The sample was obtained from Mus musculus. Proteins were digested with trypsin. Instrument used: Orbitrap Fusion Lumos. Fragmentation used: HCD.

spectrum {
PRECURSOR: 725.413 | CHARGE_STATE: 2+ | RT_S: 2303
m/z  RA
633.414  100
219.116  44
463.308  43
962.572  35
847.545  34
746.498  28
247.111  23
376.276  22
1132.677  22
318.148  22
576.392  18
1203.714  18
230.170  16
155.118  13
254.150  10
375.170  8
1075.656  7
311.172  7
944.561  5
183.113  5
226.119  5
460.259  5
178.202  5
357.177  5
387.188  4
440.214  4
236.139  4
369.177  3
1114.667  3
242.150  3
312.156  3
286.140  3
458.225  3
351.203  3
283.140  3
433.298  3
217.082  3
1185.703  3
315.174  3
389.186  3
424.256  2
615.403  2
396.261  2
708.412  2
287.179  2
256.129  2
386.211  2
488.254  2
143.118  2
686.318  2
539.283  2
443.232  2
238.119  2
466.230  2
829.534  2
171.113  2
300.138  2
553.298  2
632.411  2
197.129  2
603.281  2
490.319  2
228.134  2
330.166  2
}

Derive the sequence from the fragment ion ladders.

A neutral mass of 1448.811 Da follows from the precursor at m/z 725.413 with charge 2+.

The y series is read from the C-terminus and starts from water plus a proton (19.018):
y1 376.276: +357.258 = K(+229.16)
y2 463.308: +87.032 = S
y3 576.392: +113.084 = L/I
y4 633.414: +57.022 = G
y5 746.498: +113.084 = L/I
y6 847.545: +101.047 = T
y7 962.572: +115.027 = D
y8 1075.656: +113.084 = L/I
y9 1132.677: +57.021 = G
y10 1203.714: +71.037 = A
Final y -> MH+: 246.10 = possibly M(+15.99) + V

For the b series, read from the N-terminus and start from a proton (1.007):
b2 247.111: +246.104 = possibly M(+15.99) + V
b3 318.148: +71.037 = A
b4 375.170: +57.022 = G
b5 488.254: +113.084 = L/I
b6 603.281: +115.027 = D

Result: [246.104]AGLDTLGLSK(tmt), incomplete where a mass is shown. L is written for L/I.

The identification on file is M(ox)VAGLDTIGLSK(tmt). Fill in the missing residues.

Gap 246.104 -> M(ox)V (246.104)
Total: 1448.811 Da calculated, 1448.811 Da from the precursor.

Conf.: 99%
Annotated peaks:
143.118	internal VA-CO
171.113	internal VA
183.113	b2-CH4SO+
217.082	internal DT
219.116	a2+
228.134	internal VAG
230.170	tag ion
242.150	internal AGL
247.111	b2+
254.150	b3-CH4SO+
286.140	internal GLD
300.138	b3-H2O+
311.172	b4-CH4SO+
312.156	internal LDT-H2O
318.148	b3+
330.166	internal LDT
357.177	internal AGLD
375.170	b4+
376.276	y1+
387.188	internal GLDT
424.256	b5-CH4SO+
460.259	a5+
463.308	y2+
488.254	b5+
539.283	b6-CH4SO+
576.392	y3+
603.281	b6+
615.403	y4-H2O+
633.414	y4+
686.318	b7-H2O+
746.498	y5+
829.534	y6-H2O+
847.545	y6+
944.561	y7-H2O+
962.572	y7+
1075.656	y8+
1114.667	y9-H2O+
1132.677	y9+
1185.703	y10-H2O+
1203.714	y10+